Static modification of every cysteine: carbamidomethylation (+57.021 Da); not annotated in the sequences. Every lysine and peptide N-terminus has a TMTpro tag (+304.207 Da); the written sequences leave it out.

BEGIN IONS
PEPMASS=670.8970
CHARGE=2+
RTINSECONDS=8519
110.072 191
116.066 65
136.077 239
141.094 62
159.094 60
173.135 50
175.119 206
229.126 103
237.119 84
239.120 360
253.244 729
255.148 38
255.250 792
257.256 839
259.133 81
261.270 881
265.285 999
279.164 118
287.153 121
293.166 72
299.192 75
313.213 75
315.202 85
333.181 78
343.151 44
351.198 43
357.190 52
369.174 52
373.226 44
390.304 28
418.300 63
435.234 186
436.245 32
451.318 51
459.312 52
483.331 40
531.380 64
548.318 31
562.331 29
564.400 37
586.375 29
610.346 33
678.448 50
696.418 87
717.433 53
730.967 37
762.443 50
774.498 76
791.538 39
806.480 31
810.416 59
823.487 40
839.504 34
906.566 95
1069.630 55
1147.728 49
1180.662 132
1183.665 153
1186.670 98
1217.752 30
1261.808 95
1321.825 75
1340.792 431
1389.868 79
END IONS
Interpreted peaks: imm(Y) = 136.08, y1 = 175.12, y2-NH3 = 255.15, a1 = 390.30, b1 = 418.30, y3 = 435.23, b2 = 531.38, b3 = 678.45, b4 = 791.54, y6 = 810.42, b5 = 906.57, b6 = 1069.63, prec = 1340.79
Interpretation: LLFLDYPR
Match confidence: 90%
Modifications: only the fixed ones
Molecular formula: C59[13C]7H102N12[15N]2O15
Explained intensity: 17%
Backbone bonds with an ion: 7 of 7
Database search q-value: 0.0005
Protein: procollagen-lysine 5-dioxygenase (A0A8C2MCH2)
Position in protein: 322-329
Precursor neutral mass: 1339.779 Da
Residues whose order the peaks leave open: none

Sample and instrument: Organism: Cricetulus griseus. The sample: run type: fraction series; strain: CHO-K1 GS; material: cells; extract: tryptic peptides, high pH reversed-phase fraction; fraction: fraction 4. The proteins underwent trypsin digestion. The instrument used was timsTOF Pro.